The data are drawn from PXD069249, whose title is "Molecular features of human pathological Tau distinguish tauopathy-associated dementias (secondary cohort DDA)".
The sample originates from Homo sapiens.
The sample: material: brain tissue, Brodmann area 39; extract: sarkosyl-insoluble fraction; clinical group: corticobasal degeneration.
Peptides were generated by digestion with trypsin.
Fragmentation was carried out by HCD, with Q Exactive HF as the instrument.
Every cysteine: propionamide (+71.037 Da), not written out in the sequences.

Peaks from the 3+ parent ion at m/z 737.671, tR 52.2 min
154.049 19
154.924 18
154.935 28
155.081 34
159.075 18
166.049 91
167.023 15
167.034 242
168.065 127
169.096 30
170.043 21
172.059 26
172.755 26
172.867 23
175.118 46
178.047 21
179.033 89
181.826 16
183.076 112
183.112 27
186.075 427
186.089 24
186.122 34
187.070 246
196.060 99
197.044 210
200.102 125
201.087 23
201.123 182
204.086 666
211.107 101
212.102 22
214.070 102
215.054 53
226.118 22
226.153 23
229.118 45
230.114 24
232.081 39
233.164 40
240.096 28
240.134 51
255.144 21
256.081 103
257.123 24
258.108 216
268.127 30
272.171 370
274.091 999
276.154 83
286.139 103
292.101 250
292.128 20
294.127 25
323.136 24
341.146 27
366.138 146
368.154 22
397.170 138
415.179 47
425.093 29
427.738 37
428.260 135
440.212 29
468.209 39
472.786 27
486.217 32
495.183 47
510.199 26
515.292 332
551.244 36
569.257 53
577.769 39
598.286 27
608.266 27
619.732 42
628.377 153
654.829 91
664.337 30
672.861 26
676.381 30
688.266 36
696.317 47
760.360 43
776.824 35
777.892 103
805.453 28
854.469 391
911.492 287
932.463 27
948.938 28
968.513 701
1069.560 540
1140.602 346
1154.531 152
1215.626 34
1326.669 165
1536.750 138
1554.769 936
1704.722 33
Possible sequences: {"EVGEATGGPELSGVPR + O-linked sugar of composition HexNAc1Hex1NeuAc1 (+656.228 Da) (site open)": "90%"}
Measured neutral mass: 2209.991 Da
Fragment ions:
y1+ +R: 175.118
y2+ +P: 272.171
y3++ +V: 186.122
y4+ +G: 428.260
y5+ +S: 515.292
y6+ +L: 628.377
y8+ +PE: 854.469
y8++: 427.738
y9+ +G: 911.492
y10+ +G: 968.513
y11+ +T: 1069.560
y12+ +A: 1140.602
y14+ +GE: 1326.669
b2+ +EV: 229.118
b3+ +G: 286.139
b4+ +E: 415.179
b5+ +A: 486.217
y2-NH3+: 255.144
y14-H2O++: 654.829
b2-H2O+: 211.107
b3-H2O+: 268.127
b4-H2O+: 397.170
b5-H2O+: 468.209
b6-H2O+: 569.257
a2+: 201.123
oxonium HexNAc-2H2O: 168.065
oxonium HexNAc-H2O: 186.075
oxonium HexNAc: 204.086
oxonium NeuAc-H2O: 274.091
oxonium NeuAc: 292.101
oxonium HexHexNAc: 366.138
Y0++: 777.892
Y0+: 1554.769
int. GP: 155.081
int. TG: 159.075
int. EA-H2O: 183.076
int. GE: 187.070
int. EA: 201.087
int. GGP: 212.102
int. ATG: 230.114
int. GEA-H2O: 240.096
int. GEA: 258.108
int. GGPE: 341.146